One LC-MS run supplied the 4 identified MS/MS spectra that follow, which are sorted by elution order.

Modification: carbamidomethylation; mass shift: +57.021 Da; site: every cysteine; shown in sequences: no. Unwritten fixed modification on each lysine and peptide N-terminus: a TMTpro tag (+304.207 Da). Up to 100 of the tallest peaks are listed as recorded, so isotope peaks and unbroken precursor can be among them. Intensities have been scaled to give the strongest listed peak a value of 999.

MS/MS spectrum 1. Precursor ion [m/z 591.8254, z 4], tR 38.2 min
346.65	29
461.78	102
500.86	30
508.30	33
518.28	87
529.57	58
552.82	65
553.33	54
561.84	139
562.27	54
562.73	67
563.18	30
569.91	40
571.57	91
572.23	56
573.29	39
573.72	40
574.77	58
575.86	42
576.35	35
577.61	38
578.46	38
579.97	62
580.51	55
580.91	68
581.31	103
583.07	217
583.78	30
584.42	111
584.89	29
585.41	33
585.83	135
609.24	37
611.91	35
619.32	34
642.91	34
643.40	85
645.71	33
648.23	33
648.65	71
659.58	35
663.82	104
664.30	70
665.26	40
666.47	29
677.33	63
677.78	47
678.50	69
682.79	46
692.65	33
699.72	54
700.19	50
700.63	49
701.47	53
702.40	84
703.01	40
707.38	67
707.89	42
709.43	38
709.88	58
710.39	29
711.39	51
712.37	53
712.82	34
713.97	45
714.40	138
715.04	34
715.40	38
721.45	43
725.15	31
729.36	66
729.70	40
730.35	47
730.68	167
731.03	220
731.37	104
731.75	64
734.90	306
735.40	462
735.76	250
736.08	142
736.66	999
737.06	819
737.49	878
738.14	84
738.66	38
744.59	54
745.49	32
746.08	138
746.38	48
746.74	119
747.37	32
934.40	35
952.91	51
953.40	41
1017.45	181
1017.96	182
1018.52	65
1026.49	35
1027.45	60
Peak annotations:
- 663.82: y14+++
- 461.78: b3++ +ANK
- 518.28: b4++ +I
- 561.84: b5++ +S
- 643.40: b6++ +Y
- 1017.96: b13++
- 731.03: b14+++ +R
What it could be: {"ANKISYQSSSTEERR": 0.90}

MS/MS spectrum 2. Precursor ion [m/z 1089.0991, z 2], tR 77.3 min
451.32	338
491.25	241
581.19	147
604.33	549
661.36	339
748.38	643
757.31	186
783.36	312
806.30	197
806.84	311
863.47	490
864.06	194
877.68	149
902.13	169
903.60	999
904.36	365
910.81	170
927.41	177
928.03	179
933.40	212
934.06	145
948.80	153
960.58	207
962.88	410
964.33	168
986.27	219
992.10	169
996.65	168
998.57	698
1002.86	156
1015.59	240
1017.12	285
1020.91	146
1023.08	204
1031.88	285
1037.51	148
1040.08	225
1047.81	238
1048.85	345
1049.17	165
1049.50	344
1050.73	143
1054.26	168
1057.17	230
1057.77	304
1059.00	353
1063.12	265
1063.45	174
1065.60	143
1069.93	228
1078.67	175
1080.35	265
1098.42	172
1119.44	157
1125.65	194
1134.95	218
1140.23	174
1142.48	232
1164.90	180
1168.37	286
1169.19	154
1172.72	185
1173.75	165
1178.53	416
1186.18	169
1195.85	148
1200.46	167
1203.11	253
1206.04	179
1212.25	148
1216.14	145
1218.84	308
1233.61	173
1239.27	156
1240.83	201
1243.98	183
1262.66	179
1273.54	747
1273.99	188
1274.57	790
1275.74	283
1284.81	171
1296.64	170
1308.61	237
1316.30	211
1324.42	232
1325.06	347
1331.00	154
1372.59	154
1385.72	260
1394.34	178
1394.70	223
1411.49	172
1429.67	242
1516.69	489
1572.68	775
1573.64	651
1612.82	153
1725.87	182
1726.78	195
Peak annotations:
- 451.32: y1 +K
- 661.36: y3 +PL
- 748.38: y4 +S
- 1049.50: y7 +TSI
- 1394.70: y10 +GQC
- 581.19: b2 +YI
- 783.36: b4 +SD
- 1429.67: b10
- 1516.69: b11 +S
What it could be: {"YISDGQCTSISPLK": 0.90}

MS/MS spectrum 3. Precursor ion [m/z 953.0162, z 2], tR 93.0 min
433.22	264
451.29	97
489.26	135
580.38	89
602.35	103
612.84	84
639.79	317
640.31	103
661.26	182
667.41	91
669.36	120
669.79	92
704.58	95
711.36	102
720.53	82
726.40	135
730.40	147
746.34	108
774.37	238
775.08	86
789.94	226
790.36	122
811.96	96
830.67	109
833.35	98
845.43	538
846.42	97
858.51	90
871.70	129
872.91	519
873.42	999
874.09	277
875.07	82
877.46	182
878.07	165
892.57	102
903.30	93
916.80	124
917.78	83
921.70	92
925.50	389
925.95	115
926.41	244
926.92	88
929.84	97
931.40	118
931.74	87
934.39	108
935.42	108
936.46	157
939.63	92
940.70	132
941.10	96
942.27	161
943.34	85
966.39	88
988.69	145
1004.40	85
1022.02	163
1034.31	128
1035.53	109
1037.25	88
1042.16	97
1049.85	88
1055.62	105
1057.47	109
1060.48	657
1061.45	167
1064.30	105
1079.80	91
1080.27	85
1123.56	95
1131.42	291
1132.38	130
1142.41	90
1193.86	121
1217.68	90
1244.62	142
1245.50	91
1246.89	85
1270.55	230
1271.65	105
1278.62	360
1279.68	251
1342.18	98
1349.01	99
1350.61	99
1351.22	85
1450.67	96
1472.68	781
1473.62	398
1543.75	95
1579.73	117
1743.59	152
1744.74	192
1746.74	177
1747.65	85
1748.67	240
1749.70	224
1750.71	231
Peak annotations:
- 1060.48: y9
- 1131.42: y10 +A
- 1244.62: y11 +L
- 1472.68: y13 +PM
- 1543.75: y14 +A
- 433.22: b2 +GA
- 661.26: b4 +PM
- 774.37: b5 +L
- 845.43: b6 +A
- 746.34: a5
- 846.42: b6 isotope
- 1061.45: y9 isotope
- 1132.38: y10 isotope
- 1245.50: y11 isotope
- 1473.62: y13 isotope
What it could be: {"GAPMLAPENTLMSLR": 0.99}

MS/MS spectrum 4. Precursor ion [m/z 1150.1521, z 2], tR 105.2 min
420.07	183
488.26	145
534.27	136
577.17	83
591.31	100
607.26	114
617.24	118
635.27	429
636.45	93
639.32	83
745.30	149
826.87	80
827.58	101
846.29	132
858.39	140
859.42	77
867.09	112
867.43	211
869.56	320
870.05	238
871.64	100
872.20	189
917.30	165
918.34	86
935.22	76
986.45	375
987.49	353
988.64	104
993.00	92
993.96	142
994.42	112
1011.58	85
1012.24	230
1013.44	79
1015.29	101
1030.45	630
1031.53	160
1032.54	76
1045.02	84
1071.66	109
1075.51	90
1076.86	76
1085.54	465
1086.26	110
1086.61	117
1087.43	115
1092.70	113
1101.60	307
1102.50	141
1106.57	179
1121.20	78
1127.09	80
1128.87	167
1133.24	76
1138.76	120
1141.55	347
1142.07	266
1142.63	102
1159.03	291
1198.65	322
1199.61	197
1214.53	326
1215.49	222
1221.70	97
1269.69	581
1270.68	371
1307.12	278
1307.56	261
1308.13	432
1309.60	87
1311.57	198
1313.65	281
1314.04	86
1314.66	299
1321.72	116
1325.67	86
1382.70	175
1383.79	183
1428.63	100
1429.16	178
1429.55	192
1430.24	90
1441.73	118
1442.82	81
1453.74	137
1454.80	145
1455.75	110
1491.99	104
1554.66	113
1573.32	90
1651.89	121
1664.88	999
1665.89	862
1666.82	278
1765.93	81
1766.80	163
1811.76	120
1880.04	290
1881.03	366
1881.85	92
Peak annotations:
- 488.26: y4
- 745.30: y6 +QE
- 858.39: y7 +L
- 986.45: y8 +Q
- 1085.54: y9 +V
- 1198.65: y10 +I
- 1269.69: y11 +A
- 1382.70: y12 +I
- 1453.74: y13 +A
- 1664.88: y15 +PN
- 1765.93: y16 +T
- 1880.04: y17 +N
- 420.07: b1 +D
- 534.27: b2 +N
- 635.27: b3 +T
- 846.29: b5 +PN
- 917.30: b6 +A
- 1030.45: b7 +I
- 1101.60: b8 +A
- 1214.53: b9 +I
- 1313.65: b10 +V
- 1441.73: b11 +Q
- 1554.66: b12 +L
- 1811.76: b14 +QE
- 607.26: a3
- 617.24: y5 or b3-H2O
- 1141.55: precursor-H2O++
- 636.45: b3 isotope
- 859.42: y7 isotope
- 918.34: b6 isotope
- 1031.53: b7 isotope
- 1102.50: b8 isotope
- 1199.61: y10 isotope
- 1215.49: b9 isotope
- 1270.68: y11 isotope
- 1383.79: y12 isotope
- 1442.82: b11 isotope
- 1454.80: y13 isotope
- 1665.89: y15 isotope
- 1881.03: y17 isotope
What it could be: {"DNTPNAIAIVQLQELSLR": 0.99}

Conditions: This sample is of Macaca mulatta origin. Seminal fluid proteins digested on S-Trap micro with trypsin, labelled with TMTpro 18-plex in two plexes with pooled references; 2D reversed-phase fractionation (20 fractions), 140-min LC, Orbitrap Fusion SPS-MS3. Conditions of this sample: run type: fraction series; material: seminal fluid; mixed conditions: pre-THC, moderate THC, heavy THC and post-discontinuation samples plus pooled reference. The proteins were cleaved with trypsin. Spectrometer: Orbitrap Fusion. MS2 resolution: low (0.5 m/z tolerance).